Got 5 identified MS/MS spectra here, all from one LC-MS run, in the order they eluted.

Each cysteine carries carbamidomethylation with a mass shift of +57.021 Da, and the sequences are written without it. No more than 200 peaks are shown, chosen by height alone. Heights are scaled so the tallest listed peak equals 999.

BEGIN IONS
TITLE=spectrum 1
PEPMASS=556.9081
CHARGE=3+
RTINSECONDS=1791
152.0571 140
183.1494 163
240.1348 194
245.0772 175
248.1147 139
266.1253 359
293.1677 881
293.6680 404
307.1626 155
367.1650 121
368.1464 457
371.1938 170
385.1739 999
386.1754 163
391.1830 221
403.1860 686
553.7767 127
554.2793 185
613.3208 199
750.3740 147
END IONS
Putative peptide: HQHPLQCTM(+15.99)EKED - 90%
Theoretical neutral mass: 1667.7032 Da | Share of listed intensity explained: 54% | Cleavages seen: 5 of 12 | Neutral mass: 1667.702 Da
Identified fragments:
ion	m/z
y3	391.1830
b2	266.1253
b3	403.1860
b5	613.3208
b5(2+)	307.1626
b6(2+)	371.1938
y2-H2O	245.0772
b2-H2O	248.1147
b3-H2O	385.1739
b3-H2O isotope	386.1754

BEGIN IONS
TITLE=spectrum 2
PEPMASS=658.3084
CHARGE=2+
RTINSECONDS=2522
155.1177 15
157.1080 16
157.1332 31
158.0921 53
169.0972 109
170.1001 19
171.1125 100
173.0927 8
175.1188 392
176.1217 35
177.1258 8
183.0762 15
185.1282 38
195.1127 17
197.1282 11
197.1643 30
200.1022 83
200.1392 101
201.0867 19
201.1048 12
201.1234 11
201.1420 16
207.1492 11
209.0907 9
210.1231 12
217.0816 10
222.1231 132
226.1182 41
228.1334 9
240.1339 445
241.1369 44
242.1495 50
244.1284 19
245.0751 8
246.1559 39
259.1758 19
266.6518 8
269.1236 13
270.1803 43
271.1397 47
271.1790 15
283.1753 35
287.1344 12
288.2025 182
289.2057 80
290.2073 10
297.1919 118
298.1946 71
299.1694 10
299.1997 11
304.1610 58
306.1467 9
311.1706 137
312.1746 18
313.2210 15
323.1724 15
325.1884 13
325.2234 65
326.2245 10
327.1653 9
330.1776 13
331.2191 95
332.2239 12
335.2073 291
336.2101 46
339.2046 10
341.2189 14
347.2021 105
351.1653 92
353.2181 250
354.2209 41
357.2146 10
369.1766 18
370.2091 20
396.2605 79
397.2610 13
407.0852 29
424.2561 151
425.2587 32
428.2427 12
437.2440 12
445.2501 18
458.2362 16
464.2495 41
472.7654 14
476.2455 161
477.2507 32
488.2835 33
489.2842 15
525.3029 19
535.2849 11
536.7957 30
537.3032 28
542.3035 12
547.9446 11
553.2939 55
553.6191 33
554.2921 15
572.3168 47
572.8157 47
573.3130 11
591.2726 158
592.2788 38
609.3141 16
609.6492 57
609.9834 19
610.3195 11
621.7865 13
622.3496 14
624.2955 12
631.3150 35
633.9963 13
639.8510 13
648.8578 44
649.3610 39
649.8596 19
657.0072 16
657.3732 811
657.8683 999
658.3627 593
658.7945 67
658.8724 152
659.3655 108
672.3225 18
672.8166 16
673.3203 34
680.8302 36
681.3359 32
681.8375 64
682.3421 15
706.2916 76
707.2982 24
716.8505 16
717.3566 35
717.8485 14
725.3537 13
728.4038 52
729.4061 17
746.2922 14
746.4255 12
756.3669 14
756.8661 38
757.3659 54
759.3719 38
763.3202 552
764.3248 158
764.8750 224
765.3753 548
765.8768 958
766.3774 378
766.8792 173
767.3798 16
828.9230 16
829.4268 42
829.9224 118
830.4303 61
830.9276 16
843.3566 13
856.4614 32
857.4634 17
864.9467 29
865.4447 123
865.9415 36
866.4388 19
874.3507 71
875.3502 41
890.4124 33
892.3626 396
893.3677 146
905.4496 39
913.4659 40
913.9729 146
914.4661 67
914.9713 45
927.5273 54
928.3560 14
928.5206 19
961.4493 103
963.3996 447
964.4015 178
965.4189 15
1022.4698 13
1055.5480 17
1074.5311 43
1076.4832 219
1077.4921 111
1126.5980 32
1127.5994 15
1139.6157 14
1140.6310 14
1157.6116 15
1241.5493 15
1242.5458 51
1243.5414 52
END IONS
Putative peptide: (-17.03)-QKLAEGDDETAR - 99%
Theoretical neutral mass: 1314.6052 Da | Share of listed intensity explained: 35% | Cleavages seen: 9 of 11 | Neutral mass: 1314.602 Da
Identified fragments:
ion	m/z
y1	175.1188
y2	246.1559
y3	347.2021
y4	476.2455
y5	591.2726
y7	763.3202
y8	892.3626
y9	963.3996
y10	1076.4832
b2	240.1339
b3	353.2181
b4	424.2561
b5	553.2939
y1-H2O	157.1080
y1-NH3	158.0921
y3-NH3	330.1776
y4-H2O	458.2362
y7-NH3	746.2922
y8-H2O	874.3507
b2-H2O	222.1231
b3-H2O	335.2073
b5-H2O	535.2849
a3	325.2234
a4	396.2605
a5	525.3029
internal-LA-CO	157.1332
internal-TA	173.0927
internal-AE-H2O	183.0762
internal-LA	185.1282
internal-AE	201.0867
internal-DE-CO	217.0816
internal-DE	245.0751
internal-KLA	313.2210
y1 isotope	176.1217
y1 2nd isotope	177.1258
b2 isotope	241.1369
a3 isotope	326.2245
b3-H2O isotope	336.2101
b3 isotope	354.2209
a4 isotope	397.2610
b4 isotope	425.2587
y4 isotope	477.2507
b5 isotope	554.2921
y5 isotope	592.2788
y7 isotope	764.3248
y8-H2O isotope	875.3502
y8 isotope	893.3677
y9 isotope	964.4015
y10 isotope	1077.4921

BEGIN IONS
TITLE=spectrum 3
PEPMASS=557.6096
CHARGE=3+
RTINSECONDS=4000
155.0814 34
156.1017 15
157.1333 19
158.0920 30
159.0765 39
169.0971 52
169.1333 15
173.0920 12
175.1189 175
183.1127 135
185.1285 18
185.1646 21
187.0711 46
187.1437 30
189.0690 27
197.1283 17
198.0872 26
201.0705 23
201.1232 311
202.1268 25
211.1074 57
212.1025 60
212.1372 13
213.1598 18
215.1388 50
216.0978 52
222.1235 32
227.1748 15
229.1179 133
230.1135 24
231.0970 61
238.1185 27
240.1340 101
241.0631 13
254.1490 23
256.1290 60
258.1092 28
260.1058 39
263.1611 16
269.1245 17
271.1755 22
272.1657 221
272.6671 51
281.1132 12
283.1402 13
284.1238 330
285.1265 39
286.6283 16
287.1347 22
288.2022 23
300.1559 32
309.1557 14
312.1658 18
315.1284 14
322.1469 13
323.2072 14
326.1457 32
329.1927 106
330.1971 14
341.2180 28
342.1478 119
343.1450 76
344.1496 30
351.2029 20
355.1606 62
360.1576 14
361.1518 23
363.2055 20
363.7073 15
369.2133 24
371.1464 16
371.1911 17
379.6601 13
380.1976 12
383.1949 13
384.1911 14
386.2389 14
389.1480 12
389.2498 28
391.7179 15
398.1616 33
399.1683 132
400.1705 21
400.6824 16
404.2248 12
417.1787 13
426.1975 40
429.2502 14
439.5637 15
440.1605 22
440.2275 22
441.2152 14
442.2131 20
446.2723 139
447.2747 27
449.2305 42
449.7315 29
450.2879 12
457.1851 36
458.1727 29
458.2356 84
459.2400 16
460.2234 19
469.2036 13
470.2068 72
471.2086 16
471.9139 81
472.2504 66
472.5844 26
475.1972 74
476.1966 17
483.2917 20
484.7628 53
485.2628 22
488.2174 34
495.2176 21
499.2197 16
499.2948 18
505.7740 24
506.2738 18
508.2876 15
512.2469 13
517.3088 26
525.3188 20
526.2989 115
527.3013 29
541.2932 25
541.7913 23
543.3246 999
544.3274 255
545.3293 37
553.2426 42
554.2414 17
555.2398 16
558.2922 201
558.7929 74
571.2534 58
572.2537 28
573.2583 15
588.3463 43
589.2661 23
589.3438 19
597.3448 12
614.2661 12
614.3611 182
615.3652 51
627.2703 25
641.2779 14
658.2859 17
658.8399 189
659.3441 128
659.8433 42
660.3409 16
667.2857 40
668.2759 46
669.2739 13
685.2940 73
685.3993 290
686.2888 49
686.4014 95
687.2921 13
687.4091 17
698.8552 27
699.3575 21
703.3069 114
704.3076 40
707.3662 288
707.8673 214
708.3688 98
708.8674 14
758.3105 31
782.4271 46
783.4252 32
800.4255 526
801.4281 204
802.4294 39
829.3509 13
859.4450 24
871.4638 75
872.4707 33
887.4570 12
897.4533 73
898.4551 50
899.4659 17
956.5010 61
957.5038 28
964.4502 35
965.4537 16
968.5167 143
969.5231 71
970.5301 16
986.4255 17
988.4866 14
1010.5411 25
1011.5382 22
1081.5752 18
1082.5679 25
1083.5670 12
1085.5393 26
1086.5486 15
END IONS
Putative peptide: EVMGATNPADAAPGTIR - 99%
Theoretical neutral mass: 1669.8094 Da | Share of listed intensity explained: 62% | Cleavages seen: 15 of 16 | Neutral mass: 1669.807 Da
Identified fragments:
ion	m/z
y1	175.1189
y2	288.2022
y3	389.2498
y4	446.2723
y5	543.3246
y5(2+)	272.1657
y6	614.3611
y7	685.3993
y8	800.4255
y9	871.4638
y10	968.5167
y10(2+)	484.7628
y11	1082.5679
b2	229.1179
b3	360.1576
b4	417.1787
b5	488.2174
b6	589.2661
b7	703.3069
b10	986.4255
y1-NH3	158.0920
y2-NH3	271.1755
y4-NH3	429.2502
y5-H2O	525.3188
y5-NH3	526.2989
y5-H2O(2+)	263.1611
b2-H2O	211.1074
b3-H2O	342.1478
b4-H2O	399.1683
b5-H2O	470.2068
b6-H2O	571.2534
b7-H2O	685.2940
a2	201.1232
a5	460.2234
internal-PG	155.0814
internal-GT	159.0765
internal-PA	169.0971
internal-AT	173.0920
internal-AD	187.0711
internal-TI-CO	187.1437
internal-MG	189.0690
internal-TI-H2O	197.1283
internal-TN-H2O	198.0872
internal-NP	212.1025
internal-TI	215.1388
internal-TN	216.0978
internal-GAT	230.1135
internal-PGT-H2O	238.1185
internal-AAP	240.1340
internal-PGT	256.1290
internal-ADA	258.1092
internal-MGA	260.1058
internal-ATN-H2O	269.1245
internal-NPA	283.1402
internal-PAD	284.1238
internal-ATN	287.1347
internal-PADA	355.1606
internal-MGAT	361.1518
internal-PGTI	369.2133
internal-PADAA	426.1975
a2 isotope	202.1268
y5(2+) isotope	272.6671
internal-PAD isotope	285.1265
b4-H2O isotope	400.1705
y4 isotope	447.2747
b5-H2O isotope	471.2086
y10(2+) isotope	485.2628
y5-NH3 isotope	527.3013
y5 isotope	544.3274
y5 2nd isotope	545.3293
b6-H2O isotope	572.2537
b6-H2O 2nd isotope	573.2583
y6 isotope	615.3652
y7 isotope	686.4014
y7 2nd isotope	687.4091
b7 isotope	704.3076
y8 isotope	801.4281
y8 2nd isotope	802.4294
y9 isotope	872.4707
y10 isotope	969.5231
y10 2nd isotope	970.5301
y11 isotope	1083.5670

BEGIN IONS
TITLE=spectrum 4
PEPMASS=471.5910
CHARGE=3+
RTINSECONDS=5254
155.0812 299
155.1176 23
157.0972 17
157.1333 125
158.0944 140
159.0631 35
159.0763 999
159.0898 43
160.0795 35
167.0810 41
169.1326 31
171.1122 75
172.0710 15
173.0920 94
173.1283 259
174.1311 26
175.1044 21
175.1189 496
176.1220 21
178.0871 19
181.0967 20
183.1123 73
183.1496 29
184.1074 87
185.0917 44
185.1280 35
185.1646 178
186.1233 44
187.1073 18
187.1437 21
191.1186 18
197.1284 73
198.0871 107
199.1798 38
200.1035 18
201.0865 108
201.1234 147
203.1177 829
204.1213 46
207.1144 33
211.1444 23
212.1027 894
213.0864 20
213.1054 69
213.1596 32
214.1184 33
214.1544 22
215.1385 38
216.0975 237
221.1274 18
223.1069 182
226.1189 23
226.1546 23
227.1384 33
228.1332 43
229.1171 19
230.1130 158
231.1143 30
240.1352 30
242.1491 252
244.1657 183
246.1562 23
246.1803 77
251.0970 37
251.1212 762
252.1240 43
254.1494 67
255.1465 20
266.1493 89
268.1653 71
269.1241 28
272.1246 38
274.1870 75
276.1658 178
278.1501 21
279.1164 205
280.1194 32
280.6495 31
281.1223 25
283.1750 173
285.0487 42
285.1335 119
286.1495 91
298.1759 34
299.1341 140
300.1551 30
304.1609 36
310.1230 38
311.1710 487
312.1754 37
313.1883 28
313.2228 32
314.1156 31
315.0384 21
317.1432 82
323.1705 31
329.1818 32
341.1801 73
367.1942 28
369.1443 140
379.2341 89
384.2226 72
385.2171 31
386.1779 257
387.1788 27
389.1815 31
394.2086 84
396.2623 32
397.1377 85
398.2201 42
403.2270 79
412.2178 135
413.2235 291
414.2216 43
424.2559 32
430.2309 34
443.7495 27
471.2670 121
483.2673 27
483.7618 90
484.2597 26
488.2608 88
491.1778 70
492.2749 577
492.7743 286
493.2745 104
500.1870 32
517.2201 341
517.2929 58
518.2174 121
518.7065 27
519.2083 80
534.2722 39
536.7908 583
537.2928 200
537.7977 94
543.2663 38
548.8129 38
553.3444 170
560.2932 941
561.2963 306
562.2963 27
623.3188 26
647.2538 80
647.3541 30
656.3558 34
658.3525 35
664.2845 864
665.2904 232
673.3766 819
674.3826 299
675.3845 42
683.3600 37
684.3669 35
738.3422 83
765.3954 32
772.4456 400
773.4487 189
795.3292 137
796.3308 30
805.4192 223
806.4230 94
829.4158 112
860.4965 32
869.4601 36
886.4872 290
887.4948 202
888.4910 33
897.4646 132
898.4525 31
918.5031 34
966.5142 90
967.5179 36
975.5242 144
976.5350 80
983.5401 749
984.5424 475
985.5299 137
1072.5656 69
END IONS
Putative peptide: TGASLPNVIFHTR - 99%
Theoretical neutral mass: 1411.7572 Da | Share of listed intensity explained: 52% | Cleavages seen: 12 of 12 | Neutral mass: 1411.751 Da
Identified fragments:
ion	m/z
y1	175.1189
y2	276.1658
y3	413.2235
y3(2+)	207.1144
y4	560.2932
y4(2+)	280.6495
y5	673.3766
y6	772.4456
y7	886.4872
y7(2+)	443.7495
y8	983.5401
y8(2+)	492.2749
y9(2+)	548.8129
y12(2+)	656.3558
b2	159.0763
b3	230.1130
b4	317.1432
b5	430.2309
y1-NH3	158.0944
y4-NH3	543.2663
y7-NH3	869.4601
y8-NH3	966.5142
y8-H2O(2+)	483.2673
y8-NH3(2+)	483.7618
y12-H2O(2+)	647.3541
b3-H2O	212.1027
b4-H2O	299.1341
b5-H2O	412.2178
b7-H2O	623.3188
internal-SL-CO	173.1283
internal-SL-H2O	183.1123
internal-LP-CO	183.1496
internal-VI-CO	185.1646
internal-NV-CO	186.1233
internal-GAS-H2O	198.0871
internal-SL	201.1234
internal-LP	211.1444
internal-VI	213.1596
internal-NV	214.1184
internal-GAS	216.0975
internal-FH	285.1335
internal-SLP	298.1759
internal-PNV	311.1710
internal-GASL	329.1818
internal-IFH	398.2201
internal-LPNV	424.2559
b2 isotope	160.0795
internal-SL-CO isotope	174.1311
y1 isotope	176.1220
b3-H2O isotope	213.1054
b3 isotope	231.1143
internal-PNV isotope	312.1754
y8-NH3(2+) isotope	484.2597
y8(2+) isotope	492.7743
y8(2+) 2nd isotope	493.2745
y4 isotope	561.2963
y4 2nd isotope	562.2963
y5 isotope	674.3826
y5 2nd isotope	675.3845
y6 isotope	773.4487
y7 isotope	887.4948
y7 2nd isotope	888.4910
y8-NH3 isotope	967.5179
y8 isotope	984.5424

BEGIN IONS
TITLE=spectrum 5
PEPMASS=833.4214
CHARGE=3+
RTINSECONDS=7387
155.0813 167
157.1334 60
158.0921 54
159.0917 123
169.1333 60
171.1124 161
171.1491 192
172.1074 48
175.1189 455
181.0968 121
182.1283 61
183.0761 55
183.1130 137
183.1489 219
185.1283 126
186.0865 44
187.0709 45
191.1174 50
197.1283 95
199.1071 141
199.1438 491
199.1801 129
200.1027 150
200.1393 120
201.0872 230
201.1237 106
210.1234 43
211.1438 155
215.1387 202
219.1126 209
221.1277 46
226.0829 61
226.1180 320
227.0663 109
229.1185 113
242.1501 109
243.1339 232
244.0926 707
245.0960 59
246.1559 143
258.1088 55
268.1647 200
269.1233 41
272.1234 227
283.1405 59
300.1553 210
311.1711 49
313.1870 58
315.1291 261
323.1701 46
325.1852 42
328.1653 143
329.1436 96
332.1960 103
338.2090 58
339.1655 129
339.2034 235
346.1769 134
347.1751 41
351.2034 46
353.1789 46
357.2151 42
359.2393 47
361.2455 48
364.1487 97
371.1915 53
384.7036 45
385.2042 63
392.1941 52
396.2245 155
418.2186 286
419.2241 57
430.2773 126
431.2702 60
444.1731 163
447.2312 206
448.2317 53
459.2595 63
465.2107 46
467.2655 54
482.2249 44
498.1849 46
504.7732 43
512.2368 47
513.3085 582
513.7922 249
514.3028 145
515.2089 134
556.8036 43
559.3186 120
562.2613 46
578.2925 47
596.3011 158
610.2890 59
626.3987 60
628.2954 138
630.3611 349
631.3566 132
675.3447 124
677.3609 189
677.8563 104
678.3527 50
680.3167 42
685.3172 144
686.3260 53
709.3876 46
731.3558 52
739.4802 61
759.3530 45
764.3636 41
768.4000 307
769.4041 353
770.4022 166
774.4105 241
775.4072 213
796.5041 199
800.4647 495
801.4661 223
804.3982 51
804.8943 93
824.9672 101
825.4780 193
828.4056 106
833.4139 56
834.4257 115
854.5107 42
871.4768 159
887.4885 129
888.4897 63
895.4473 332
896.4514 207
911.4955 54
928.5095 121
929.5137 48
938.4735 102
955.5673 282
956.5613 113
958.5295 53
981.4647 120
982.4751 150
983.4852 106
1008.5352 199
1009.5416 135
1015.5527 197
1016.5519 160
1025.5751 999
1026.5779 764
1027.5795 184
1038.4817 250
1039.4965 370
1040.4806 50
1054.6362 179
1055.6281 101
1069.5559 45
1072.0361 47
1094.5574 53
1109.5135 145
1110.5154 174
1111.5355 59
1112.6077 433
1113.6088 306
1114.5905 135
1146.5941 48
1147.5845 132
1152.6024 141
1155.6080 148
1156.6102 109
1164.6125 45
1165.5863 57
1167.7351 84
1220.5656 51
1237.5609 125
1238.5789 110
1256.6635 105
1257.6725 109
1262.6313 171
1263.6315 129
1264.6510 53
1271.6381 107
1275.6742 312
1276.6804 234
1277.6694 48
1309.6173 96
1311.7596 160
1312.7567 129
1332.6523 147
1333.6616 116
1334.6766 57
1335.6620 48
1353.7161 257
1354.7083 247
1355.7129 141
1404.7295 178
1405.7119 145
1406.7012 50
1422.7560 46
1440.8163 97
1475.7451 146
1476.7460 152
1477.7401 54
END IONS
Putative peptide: DQAEALGPLQAEYSPQGLAEAIAR - 99%
Theoretical neutral mass: 2497.2449 Da | Share of listed intensity explained: 38% | Cleavages seen: 20 of 23 | Neutral mass: 2497.242 Da
Identified fragments:
ion	m/z
y1	175.1189
y2	246.1559
y3	359.2393
y4	430.2773
y5	559.3186
y6	630.3611
y8	800.4647
y9	928.5095
y10	1025.5751
y11	1112.6077
y11(2+)	556.8036
y12	1275.6742
y13	1404.7295
y14	1475.7451
b2	244.0926
b3	315.1291
b4	444.1731
b5	515.2089
b6	628.2954
b7	685.3172
b9	895.4473
b11	1094.5574
y1-NH3	158.0921
y9-NH3	911.4955
y10-NH3	1008.5352
y10-NH3(2+)	504.7732
y12-H2O	1257.6725
b2-H2O	226.0829
b2-NH3	227.0663
b5-NH3	498.1849
b6-H2O	610.2890
b8-H2O	764.3636
internal-ALG	242.1501
internal-LGP	268.1647
internal-AEA	272.1234
internal-PQG	283.1405
internal-LQA	313.1870
internal-QAE	329.1436
internal-PLQ	339.2034
internal-AEY	364.1487
internal-EALG	371.1915
internal-GPLQ	396.2245
internal-PQGLAE	596.3011
b2 isotope	245.0960
b7 isotope	686.3260
y8 isotope	801.4661
b9 isotope	896.4514
y9 isotope	929.5137
y10-NH3 isotope	1009.5416
y10 isotope	1026.5779
y10 2nd isotope	1027.5795
y11 isotope	1113.6088
y12 isotope	1276.6804
y14 isotope	1476.7460
y14 2nd isotope	1477.7401
Likely interfering peptide: FAIADMGAIVLDGSGAR (2+), giving b2 219.1126, b3 332.1960, y5 447.2312, y6 562.2613, y7 675.3447, y8 774.4105, y9 887.4885, y10 958.5295, y11 1015.5527, y12 1146.5941, y14 1332.6523

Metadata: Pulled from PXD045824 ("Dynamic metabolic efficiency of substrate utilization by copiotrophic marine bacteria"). Species listed for the study: Alteromonas macleodii and Ruegeria pomeroyi DSS-3. Recorded for this sample: strain: DSS-3; material: cells; medium: acetate. Cleavage enzyme: trypsin. Instrument used: Orbitrap Fusion.